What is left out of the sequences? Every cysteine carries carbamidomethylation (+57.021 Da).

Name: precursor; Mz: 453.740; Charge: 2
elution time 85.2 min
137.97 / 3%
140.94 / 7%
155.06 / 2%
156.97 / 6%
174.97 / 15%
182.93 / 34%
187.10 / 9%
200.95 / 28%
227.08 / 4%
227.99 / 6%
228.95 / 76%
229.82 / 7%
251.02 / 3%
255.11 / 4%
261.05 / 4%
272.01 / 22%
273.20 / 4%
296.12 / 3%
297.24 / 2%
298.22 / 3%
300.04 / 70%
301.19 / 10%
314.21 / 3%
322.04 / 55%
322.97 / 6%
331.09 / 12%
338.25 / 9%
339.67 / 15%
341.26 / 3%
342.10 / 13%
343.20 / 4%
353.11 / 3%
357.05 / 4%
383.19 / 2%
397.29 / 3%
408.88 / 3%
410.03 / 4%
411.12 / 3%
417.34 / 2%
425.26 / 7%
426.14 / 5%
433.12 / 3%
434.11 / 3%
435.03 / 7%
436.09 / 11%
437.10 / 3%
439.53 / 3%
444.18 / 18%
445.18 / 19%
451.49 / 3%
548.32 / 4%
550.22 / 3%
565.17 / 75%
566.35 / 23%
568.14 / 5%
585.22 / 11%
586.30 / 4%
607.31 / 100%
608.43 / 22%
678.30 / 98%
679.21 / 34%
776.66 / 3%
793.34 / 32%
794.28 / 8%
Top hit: LDINEFR
Chance of being right: 99%
Chemical formula: C40H63N11O13
Matched intensity: 52%
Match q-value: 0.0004
Protein: Single-stranded-DNA-specific exonuclease RecJ (recJ, P21893)
Location: 556-562
Precursor neutral mass: 905.465 Da
Residues the ladder does not order: N4-E5
Assigned peaks:
156.97: y1-H2O
174.97: y1
200.95: a2
228.95: b2
314.21: a3
322.04: y2
339.67: y5 2+
342.10: b3
433.12: y3-H2O
565.17: y4
566.35: y4 isotope
568.14: b5-NH3
585.22: b5
586.30: b5 isotope
678.30: y5
679.21: y5 isotope
793.34: y6
794.28: y6 isotope

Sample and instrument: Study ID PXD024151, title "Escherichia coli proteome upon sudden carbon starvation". Sample: Escherichia coli. The enzyme used for digestion was trypsin. Mass spectrometer: LTQ Orbitrap Elite. Fragmentation method: CID. Fragments were measured at unit resolution, so match them within 0.5 m/z.